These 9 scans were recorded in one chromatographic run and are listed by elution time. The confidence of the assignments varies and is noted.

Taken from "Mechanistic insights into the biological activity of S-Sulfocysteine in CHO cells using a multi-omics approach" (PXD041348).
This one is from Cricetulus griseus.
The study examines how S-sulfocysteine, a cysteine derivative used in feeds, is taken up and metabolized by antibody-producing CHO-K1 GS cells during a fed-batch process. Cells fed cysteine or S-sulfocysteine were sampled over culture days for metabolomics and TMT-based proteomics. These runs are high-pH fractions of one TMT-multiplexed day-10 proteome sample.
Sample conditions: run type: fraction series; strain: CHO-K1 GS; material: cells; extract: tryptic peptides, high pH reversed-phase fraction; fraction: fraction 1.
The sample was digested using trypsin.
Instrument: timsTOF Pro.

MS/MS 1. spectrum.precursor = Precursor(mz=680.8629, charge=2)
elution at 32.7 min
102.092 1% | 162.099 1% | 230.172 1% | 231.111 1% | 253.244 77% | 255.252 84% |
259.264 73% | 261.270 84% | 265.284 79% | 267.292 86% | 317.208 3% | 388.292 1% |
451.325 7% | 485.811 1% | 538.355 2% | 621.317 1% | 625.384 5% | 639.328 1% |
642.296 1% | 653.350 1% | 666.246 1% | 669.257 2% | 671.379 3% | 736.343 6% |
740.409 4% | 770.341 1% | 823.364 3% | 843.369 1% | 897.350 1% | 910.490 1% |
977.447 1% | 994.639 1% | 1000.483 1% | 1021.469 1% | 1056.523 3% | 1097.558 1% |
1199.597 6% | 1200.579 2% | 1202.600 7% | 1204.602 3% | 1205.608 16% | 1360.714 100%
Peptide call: (+304.21)-GGSDDSSK(+304.21) (0.90)
Modifications: a TMTpro tag on the N-terminus and a TMTpro tag on K8
Calculated mass: 1359.7127 Da
Precursor neutral mass: 1359.711 Da
Fragment ions:
* 451.325 = y1
* 538.355 = y2
* 621.317 = b4
* 625.384 = y3
* 736.343 = b5
* 740.409 = y4
* 823.364 = b6
* 1360.714 = prec

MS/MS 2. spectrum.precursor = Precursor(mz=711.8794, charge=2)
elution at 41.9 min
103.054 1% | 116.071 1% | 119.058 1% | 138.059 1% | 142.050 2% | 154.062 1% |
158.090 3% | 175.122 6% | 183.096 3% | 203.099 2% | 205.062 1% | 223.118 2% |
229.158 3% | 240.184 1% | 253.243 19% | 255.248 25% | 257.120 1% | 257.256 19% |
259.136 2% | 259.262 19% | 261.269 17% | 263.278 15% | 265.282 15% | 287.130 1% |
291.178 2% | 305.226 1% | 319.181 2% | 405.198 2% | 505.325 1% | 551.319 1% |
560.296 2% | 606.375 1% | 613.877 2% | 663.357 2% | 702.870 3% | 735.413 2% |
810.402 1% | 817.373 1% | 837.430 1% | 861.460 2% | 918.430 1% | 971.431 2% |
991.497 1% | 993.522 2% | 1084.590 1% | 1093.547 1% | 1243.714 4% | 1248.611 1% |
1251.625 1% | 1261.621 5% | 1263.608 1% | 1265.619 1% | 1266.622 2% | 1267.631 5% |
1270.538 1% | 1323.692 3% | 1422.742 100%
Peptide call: (+304.21)-SLTEEQQQR (0.90)
Modifications: a TMTpro tag on the N-terminus
Calculated mass: 1421.7435 Da
Precursor neutral mass: 1421.744 Da
Fragment ions:
* 158.090 = y1-NH3
* 175.122 = y1
* 505.325 = b2
* 606.375 = b3
* 702.870 = prec-H2O++
* 735.413 = b4
* 817.373 = y6
* 918.430 = y7
* 1248.611 = b8
* 1422.742 = prec

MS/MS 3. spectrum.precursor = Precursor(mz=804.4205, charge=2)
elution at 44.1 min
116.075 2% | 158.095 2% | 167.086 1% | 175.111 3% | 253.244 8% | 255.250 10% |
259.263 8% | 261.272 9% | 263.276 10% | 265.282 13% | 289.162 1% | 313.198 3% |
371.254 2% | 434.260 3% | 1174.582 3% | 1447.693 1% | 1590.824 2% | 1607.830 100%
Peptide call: (+304.21)-EPSTTSGGGQLNR (0.60)
Precursor neutral mass: 1606.826 Da
Fragment ions:
* 158.095 = y1-NH3
* 289.162 = y2
* 434.260 = b1
* 1174.582 = y12
* 1607.830 = prec

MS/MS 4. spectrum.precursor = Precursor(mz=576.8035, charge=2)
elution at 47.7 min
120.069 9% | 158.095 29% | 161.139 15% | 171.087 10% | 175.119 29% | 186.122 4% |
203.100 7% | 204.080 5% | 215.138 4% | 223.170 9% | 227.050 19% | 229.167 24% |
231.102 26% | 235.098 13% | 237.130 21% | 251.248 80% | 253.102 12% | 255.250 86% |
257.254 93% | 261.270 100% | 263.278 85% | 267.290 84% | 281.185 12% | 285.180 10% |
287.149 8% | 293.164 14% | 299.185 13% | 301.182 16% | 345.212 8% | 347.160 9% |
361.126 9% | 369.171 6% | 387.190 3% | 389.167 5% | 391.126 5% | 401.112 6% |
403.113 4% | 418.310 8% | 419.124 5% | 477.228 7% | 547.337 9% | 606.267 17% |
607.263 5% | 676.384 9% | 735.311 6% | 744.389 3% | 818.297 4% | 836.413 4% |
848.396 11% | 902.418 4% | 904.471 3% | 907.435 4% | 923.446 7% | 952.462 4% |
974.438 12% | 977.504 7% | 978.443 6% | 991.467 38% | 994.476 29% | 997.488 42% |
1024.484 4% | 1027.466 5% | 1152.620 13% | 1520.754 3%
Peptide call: (+304.21)-IEEC(+57.02)AAR (0.90)
Modifications: a TMTpro tag on the N-terminus and carbamidomethylation on C4
Calculated mass: 1151.5929 Da
Precursor neutral mass: 1151.592 Da
Fragment ions:
* 158.095 = y1-NH3
* 175.119 = y1
* 299.185 = y3-H2O
* 477.228 = y4
* 547.337 = b2
* 606.267 = y5
* 676.384 = b3
* 735.311 = y6
* 836.413 = b4

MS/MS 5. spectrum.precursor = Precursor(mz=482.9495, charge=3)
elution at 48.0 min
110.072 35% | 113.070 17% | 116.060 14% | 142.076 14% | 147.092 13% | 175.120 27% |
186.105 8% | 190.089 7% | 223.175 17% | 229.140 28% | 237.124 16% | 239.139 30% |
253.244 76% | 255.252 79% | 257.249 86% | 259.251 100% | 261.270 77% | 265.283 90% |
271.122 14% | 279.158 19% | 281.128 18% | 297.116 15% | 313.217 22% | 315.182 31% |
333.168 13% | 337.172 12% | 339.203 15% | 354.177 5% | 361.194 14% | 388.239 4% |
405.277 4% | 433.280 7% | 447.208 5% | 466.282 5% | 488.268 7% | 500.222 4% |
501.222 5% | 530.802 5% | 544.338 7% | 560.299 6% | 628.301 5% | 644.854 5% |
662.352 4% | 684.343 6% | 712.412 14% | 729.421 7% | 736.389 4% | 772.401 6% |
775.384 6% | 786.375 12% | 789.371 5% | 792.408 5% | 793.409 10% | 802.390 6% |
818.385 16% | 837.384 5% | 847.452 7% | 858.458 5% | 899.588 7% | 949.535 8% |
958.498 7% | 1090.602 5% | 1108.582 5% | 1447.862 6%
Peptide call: (+304.21)-QREQEIALR (0.90)
Modifications: a TMTpro tag on the N-terminus
Calculated mass: 1445.8275 Da
Precursor neutral mass: 1445.827 Da
Fragment ions:
* 175.120 = y1
* 405.277 = a1
* 433.280 = b1
* 488.268 = b5++
* 712.412 = y6-NH3
* 729.421 = y6
* 858.458 = y7
* 958.498 = b5-NH3

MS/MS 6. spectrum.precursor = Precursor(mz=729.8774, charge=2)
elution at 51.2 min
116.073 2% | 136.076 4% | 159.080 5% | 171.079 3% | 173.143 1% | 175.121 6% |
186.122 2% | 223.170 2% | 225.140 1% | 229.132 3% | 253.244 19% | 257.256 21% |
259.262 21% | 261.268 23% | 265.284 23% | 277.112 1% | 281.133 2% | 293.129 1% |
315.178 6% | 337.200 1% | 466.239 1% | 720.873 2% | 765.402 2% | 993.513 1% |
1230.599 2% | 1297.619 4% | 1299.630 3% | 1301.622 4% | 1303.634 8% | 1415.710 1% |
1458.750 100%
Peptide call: (+304.21)-TSASNVEQYR (0.90)
Modifications: a TMTpro tag on the N-terminus
Calculated mass: 1457.7435 Da
Precursor neutral mass: 1457.740 Da
Fragment ions:
* 136.076 = Y immonium
* 175.121 = y1
* 466.239 = y3
* 720.873 = prec-H2O++
* 765.402 = b5
* 993.513 = b7
* 1458.750 = prec

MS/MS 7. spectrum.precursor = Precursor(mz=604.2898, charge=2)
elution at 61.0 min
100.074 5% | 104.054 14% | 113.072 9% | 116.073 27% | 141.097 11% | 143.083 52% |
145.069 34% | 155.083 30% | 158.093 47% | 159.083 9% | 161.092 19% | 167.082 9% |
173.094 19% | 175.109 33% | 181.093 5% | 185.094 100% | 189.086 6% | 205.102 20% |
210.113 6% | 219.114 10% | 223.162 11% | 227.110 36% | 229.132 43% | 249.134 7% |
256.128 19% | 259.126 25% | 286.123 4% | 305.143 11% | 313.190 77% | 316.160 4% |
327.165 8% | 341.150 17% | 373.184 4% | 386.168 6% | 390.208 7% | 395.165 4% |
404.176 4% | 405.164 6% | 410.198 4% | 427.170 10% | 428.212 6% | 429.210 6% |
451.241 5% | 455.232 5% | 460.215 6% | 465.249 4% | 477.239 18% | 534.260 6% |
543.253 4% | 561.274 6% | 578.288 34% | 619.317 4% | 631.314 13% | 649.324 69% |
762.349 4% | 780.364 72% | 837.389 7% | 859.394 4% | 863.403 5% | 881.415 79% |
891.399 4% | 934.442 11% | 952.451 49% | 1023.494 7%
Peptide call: (+42.01)-AAAATMATSGSAR (0.99)
Modifications: acetylation on the N-terminus
Calculated mass: 1206.5663 Da
Precursor neutral mass: 1206.565 Da
Fragment ions:
* 104.054 = M immonium
* 158.093 = y1-NH3
* 161.092 = internal-TS-CO
* 167.082 = b2-H2O
* 185.094 = b2
* 189.086 = internal-TS
* 229.132 = y2-NH3
* 256.128 = b3
* 316.160 = y3-NH3
* 327.165 = b4
* 373.184 = y4-NH3
* 390.208 = y4
* 410.198 = b5-H2O
* 428.212 = b5
* 460.215 = y5-NH3
* 477.239 = y5
* 578.288 = y6
* 631.314 = y7-H2O
* 649.324 = y7
* 762.349 = y8-H2O
* 780.364 = y8
* 863.403 = y9-H2O
* 881.415 = y9
* 934.442 = y10-H2O
* 952.451 = y10
* 1023.494 = y11

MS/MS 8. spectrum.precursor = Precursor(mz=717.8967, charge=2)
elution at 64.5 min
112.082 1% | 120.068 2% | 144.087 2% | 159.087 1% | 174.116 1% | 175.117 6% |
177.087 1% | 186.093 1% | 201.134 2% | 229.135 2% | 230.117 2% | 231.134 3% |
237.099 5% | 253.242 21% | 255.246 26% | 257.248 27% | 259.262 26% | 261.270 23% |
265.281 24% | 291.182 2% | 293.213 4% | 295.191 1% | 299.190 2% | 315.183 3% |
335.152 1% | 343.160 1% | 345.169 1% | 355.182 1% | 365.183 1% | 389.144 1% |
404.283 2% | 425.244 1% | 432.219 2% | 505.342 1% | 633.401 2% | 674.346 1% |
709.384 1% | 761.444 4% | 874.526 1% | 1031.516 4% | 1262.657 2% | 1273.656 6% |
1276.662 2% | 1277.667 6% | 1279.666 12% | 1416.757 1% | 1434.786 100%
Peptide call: (+304.21)-VTQQLEQER (0.90)
Modifications: a TMTpro tag on the N-terminus
Calculated mass: 1433.7799 Da
Precursor neutral mass: 1433.779 Da
Fragment ions:
* 175.117 = y1
* 404.283 = b1
* 432.219 = y3
* 633.401 = b3
* 674.346 = y5
* 709.384 = prec-NH3++
* 761.444 = b4
* 874.526 = b5
* 1031.516 = y8
* 1434.786 = prec

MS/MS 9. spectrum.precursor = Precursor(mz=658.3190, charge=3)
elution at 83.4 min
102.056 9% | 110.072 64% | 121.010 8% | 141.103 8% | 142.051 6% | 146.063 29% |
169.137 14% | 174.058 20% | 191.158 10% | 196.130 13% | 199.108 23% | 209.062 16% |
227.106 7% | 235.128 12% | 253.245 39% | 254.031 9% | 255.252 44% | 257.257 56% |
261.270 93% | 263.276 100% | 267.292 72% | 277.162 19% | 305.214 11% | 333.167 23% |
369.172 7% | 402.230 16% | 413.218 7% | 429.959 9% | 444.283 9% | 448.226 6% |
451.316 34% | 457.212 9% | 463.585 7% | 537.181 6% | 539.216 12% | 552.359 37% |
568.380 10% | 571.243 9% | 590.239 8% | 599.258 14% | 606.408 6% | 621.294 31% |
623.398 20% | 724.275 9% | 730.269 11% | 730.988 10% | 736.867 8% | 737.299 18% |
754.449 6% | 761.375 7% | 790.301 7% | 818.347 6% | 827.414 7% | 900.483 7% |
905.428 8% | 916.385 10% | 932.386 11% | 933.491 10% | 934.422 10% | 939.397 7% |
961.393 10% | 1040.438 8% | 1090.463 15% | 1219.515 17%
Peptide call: (+42.01)-MNPVHPENEEMATK(+304.21) (0.90)
Modifications: acetylation on the N-terminus and a TMTpro tag on K14
Calculated mass: 1971.9355 Da
Precursor neutral mass: 1971.935 Da
Fragment ions:
* 102.056 = E immonium
* 110.072 = H immonium
* 146.063 = a1
* 174.058 = b1
* 305.214 = whole tag
* 448.226 = internal-NPVH
* 451.316 = y1
* 552.359 = y2
* 623.398 = y3
* 730.269 = internal-PENEEM
* 736.867 = y10-NH3++
* 754.449 = y4
* 1090.463 = b9
* 1219.515 = b10